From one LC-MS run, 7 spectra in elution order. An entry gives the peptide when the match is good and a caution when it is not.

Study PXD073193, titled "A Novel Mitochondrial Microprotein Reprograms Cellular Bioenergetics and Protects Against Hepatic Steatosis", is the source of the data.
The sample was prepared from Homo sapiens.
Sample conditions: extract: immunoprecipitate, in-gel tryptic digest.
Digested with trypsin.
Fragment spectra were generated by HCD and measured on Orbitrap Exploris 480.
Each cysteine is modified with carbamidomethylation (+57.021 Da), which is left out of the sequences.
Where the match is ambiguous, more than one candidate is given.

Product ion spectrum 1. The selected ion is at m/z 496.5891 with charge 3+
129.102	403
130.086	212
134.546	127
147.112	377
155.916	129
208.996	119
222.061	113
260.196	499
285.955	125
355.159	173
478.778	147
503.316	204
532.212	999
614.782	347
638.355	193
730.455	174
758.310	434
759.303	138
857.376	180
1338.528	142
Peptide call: RYD[-18.0106]DPEVQKDIK [0.45]; else RYDD[-18.0106]PEVQKDIK [0.40]
Fragment matches (top candidate): b4 (532.212), y2 (260.196), b6 (758.310), y1-H2O (129.102), y1 (147.112), b10 2+ (614.782), y1-NH3 (130.086), y4 (503.316), b7 (857.376), y6 (730.455), y8 2+ (478.778)

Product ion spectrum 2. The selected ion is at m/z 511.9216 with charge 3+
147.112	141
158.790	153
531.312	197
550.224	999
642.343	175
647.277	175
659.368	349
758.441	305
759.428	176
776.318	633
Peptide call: RYDDPEVQK[+27.9949]DIK [0.90]
Elemental formula: C66H104N18O24; Order taken from the database: R1-D4, K9-I11
Fragment matches: b4 (550.224), b6 (776.318), y5 (659.368), y6 (758.441), y4 (531.312), y5-NH3 (642.343), b5 (647.277), y1 (147.112)

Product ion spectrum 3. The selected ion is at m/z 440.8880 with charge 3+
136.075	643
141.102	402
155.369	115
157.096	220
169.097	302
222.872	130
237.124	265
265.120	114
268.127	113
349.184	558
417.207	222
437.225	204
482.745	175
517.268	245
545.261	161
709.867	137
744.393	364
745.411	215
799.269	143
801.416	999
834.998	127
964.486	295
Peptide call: APSTYGGGLS[-18.0106]VSSR [0.40]
Fragment matches: y9 (801.416), imm(Y) (136.075), y3 (349.184), a2 (141.102), y8 (744.393), b2 (169.097), y10 (964.486), y5 (517.268), y13 3+ (417.207), y10 2+ (482.745)

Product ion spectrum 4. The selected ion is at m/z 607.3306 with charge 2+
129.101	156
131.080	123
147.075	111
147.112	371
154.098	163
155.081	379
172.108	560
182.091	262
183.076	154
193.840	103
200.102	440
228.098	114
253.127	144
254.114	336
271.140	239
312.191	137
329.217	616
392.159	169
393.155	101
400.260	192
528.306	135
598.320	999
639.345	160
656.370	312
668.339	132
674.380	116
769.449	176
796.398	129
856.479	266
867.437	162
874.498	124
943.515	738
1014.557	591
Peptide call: no reliable match

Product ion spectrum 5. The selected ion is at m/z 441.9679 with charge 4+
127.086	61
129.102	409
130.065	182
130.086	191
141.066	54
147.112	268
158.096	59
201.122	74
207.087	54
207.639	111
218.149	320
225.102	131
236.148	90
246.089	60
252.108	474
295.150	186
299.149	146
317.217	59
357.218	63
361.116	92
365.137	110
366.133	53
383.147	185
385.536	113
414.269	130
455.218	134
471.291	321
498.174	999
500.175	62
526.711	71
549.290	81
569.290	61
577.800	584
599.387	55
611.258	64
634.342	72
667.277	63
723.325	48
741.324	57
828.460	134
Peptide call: HNMDIGT[-18.0106]WDNKGPVAK [0.80]; else HNMDIGTWD[-18.0106]NKGPVAK [0.05]
Fragment matches (top candidate): b4 (498.174), y11 2+ (577.800), b2 (252.108), y1-H2O (129.102), y5 (471.291), y2 (218.149), y1 (147.112), y1-NH3 (130.086), b3 (383.147), y8 (828.460), y4 (414.269), y11 3+ (385.536), y4 2+ (207.639), b3-H2O (365.137), int. NMD (361.116), y5 2+ (236.148), y10 2+ (549.290), y2-NH3 (201.122), y12 2+ (634.342), b9 2+ (526.711), b5 (611.258), y7 2+ (357.218), y11-NH3 2+ (569.290), int. NM (246.089), y3 (317.217), y6 (599.387), int. GT[-18.0106] (141.066)

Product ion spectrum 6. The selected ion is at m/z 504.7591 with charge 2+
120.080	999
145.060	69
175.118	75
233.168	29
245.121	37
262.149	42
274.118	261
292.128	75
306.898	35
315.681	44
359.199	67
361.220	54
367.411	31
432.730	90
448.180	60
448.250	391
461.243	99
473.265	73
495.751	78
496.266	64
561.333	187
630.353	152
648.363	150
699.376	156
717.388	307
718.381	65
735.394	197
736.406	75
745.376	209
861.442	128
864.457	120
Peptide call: SGFSS[-18.0106]ISVSR [0.55]; else SGFS[-18.0106]SISVSR [0.35]
Fragment matches (top candidate): imm(F) (120.080), y4 (448.250), y7 (717.388), b3-H2O (274.118), y5 (561.333), y7-H2O (699.376), y6 (630.353), y8 (864.457), y9 2+ (461.243), y8 2+ (432.730), precursor-H2O 2+ (495.751), y1 (175.118), b3 (292.128), b2 (145.060), y7 2+ (359.199), b5 (448.180), y3 (361.220), y6 2+ (315.681), y2 (262.149), y2-NH3 (245.121)

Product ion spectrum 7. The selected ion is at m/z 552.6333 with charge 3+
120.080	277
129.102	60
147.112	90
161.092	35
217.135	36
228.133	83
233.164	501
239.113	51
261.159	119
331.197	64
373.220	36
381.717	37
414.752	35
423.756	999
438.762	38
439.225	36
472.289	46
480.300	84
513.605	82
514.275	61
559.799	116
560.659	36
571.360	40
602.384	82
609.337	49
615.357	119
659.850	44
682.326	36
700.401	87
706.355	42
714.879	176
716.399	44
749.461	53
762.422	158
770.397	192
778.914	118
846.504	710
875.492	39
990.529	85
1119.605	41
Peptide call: VQQT[-18.0106]VQDLFGRAPSK [0.80]
Fragment matches: imm(F) (120.080), y14-NH3 2+ (770.397), y13 2+ (714.879), y7 (762.422), y6 (615.357), y14 2+ (778.914), y10 2+ (559.799), y1 (147.112), y9 (990.529), b2 (228.133), y3 (331.197), y1-H2O (129.102), y11 2+ (609.337), y7 2+ (381.717), b4 (439.225)